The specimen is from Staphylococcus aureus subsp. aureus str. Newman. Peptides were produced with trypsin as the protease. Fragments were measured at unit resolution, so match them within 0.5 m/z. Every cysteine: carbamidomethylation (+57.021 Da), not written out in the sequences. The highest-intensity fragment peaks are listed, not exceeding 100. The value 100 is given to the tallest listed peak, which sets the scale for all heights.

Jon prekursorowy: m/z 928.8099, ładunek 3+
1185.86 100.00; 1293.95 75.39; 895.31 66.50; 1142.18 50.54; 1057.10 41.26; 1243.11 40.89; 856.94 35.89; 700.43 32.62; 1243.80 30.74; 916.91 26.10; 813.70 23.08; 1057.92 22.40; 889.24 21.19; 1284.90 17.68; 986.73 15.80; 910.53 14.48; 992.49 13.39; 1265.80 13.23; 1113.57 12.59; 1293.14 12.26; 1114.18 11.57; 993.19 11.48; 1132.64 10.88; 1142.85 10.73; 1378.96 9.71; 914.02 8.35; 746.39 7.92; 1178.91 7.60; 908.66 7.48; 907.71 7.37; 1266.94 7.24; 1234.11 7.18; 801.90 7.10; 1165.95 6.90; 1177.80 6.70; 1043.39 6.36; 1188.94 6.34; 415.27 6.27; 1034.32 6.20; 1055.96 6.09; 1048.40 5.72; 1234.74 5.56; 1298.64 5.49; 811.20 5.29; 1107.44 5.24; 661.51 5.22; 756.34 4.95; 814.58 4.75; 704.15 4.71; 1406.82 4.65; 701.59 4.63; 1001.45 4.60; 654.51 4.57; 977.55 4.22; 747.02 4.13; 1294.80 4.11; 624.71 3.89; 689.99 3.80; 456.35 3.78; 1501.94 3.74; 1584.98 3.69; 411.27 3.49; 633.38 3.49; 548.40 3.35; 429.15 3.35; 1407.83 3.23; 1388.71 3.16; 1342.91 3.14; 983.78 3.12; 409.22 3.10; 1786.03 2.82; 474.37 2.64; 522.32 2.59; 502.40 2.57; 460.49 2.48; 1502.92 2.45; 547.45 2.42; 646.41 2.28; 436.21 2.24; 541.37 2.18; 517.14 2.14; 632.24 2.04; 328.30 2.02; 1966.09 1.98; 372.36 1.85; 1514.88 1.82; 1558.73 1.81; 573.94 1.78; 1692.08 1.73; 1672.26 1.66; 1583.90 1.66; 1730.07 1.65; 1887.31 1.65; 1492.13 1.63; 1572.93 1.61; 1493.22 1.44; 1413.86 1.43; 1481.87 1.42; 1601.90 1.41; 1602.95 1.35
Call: TPTDSGLEEYAEILSNK(+8.01)DIPFTTVK(+8.01)
Probability correct: 0.99
Formula: C111[13C]12H194N24[15N]4O44
Share of listed intensity explained: 60%
Cleavages seen: 17 of 24
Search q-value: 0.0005
Source protein: Uncharacterized protein (NWMN_1324, A0A0H3KGE4)
Protein positions: 72-96
Taxon: Staphylococcus aureus
Residues whose order the peaks leave open: E9-Y10, N16-D18, P20-F21, T22-K25
Assignments: [(415.27, "b4"), (456.35, "y4"), (474.37, "a5"), (502.40, "b5"), (654.51, "b7-H2O"), (689.99, "y12++"), (700.43, "y6"), (701.59, "y6 isotope"), (704.15, "b13++"), (811.20, "y14++"), (813.70, "y7"), (814.58, "y7 isotope"), (895.31, "y24+++"), (910.53, "y8-H2O"), (986.73, "b18++"), (992.49, "y17++"), (1043.39, "b19++"), (1057.10, "y18++"), (1113.57, "y19++"), (1142.18, "y20++"), (1178.91, "y10"), (1185.86, "y21++"), (1243.11, "y22++"), (1265.80, "y11"), (1266.94, "y11 isotope"), (1284.90, "y23-H2O++"), (1293.95, "y23++"), (1378.96, "y12"), (1388.71, "b13-H2O"), (1406.82, "b13"), (1407.83, "b13 isotope"), (1492.13, "y13"), (1493.22, "y13 isotope"), (1692.08, "y15")]